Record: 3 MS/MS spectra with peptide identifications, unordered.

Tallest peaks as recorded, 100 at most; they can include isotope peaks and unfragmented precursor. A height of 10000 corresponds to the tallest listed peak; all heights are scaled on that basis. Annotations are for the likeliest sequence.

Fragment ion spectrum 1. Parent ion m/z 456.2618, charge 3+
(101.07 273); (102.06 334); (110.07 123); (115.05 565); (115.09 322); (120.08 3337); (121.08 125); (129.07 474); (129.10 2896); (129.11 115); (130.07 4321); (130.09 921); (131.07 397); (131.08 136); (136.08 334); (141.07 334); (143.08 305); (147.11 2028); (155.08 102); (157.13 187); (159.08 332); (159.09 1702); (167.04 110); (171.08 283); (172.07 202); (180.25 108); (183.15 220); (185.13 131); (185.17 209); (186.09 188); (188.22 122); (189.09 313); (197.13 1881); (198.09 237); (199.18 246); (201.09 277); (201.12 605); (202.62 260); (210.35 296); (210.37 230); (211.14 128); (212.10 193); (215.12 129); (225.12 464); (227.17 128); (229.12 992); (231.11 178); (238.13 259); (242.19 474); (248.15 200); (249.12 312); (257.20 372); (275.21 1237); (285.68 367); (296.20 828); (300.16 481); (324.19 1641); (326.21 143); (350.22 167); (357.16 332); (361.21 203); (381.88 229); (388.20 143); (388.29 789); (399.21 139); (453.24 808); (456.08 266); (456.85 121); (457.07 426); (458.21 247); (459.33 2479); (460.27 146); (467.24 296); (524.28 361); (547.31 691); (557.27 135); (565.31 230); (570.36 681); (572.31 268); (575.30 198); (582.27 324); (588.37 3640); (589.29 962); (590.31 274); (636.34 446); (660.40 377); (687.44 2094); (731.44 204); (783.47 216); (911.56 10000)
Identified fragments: 147.11: y1, 361.21: y3, 460.27: y4, 547.31: y5, 660.40: y6, 731.44: y7, 350.22: b3, 565.31: b5, 636.34: b6, 129.10: y1-H2O, 130.09: y1-NH3, 110.07: Imm-H
Rank 1: HIVTNAALSVVDK
Posterior probability: 90%
Intensity explained: 14%

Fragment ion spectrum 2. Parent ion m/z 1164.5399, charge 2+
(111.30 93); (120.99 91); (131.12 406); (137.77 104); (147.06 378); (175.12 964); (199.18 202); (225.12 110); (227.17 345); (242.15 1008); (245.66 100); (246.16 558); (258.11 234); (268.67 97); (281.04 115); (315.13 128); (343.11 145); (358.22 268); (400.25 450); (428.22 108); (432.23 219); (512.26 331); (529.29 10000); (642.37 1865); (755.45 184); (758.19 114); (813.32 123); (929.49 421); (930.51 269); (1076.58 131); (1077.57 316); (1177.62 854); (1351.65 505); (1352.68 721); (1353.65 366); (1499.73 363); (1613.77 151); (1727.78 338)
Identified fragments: 175.12: y1, 246.16: y2, 432.23: y3, 529.29: y4, 642.37: y5, 755.45: y6, 929.49: y7, 1076.58: y8, 1177.62: y9, 1351.65: y10, 242.15: b2, 428.22: b4, 512.26: y4-NH3, 225.12: b2-NH3, 813.32: b7-NH3, 199.18: internal II-CO, 227.17: internal II, 258.11: internal QE, 315.13: internal QEG
Rank 1: IQEGC[+71.0371]NNFC[+71.0371]TFC[+71.0371]IIPWAR
Posterior probability: 90%

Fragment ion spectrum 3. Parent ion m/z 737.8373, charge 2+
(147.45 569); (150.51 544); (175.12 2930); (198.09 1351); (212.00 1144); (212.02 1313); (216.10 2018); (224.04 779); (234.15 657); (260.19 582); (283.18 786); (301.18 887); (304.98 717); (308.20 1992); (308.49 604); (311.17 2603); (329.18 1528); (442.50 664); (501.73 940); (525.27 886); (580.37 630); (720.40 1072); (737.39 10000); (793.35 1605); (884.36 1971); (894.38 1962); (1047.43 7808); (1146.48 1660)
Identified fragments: 175.12: y1, 884.36: y7, 1047.43: y8, 1146.48: y9, 216.10: b3, 329.18: b4, 198.09: b3-H2O, 311.17: b4-H2O, 301.18: a4
Rank 1: GGTLVYSTC[+71.0371]TMDR
Posterior probability: 90%

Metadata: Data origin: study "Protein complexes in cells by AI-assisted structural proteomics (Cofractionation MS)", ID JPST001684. Sampled organism(s): Bacillus subtilis subsp. subtilis str. 168. The digest was prepared with trypsin. The instrument was Q Exactive.